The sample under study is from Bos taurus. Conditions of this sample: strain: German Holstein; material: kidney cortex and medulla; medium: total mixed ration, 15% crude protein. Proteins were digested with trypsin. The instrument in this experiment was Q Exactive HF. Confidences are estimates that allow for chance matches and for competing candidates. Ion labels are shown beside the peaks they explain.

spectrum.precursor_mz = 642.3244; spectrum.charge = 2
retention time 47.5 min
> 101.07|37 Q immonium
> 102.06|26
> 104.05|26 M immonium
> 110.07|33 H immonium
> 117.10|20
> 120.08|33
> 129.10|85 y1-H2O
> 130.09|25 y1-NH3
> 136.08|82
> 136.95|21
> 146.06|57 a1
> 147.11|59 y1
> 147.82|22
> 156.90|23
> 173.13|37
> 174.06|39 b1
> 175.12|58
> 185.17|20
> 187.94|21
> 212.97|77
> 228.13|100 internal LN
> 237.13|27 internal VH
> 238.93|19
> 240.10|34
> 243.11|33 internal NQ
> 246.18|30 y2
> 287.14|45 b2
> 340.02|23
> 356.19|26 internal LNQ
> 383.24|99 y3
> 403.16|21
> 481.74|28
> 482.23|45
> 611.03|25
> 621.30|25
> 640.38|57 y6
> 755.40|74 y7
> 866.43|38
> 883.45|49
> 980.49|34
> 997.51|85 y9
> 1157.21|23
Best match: [Acetyl]-MLNQDSAVHVK, probability 0.99
Molecular formula: C54H90N16O18S | Precursor error: +0.2 ppm | Bonds covered: 7 of 10 | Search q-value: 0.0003 | Taxon: Bos taurus | Order taken from the database: N3-Q4, S6-V8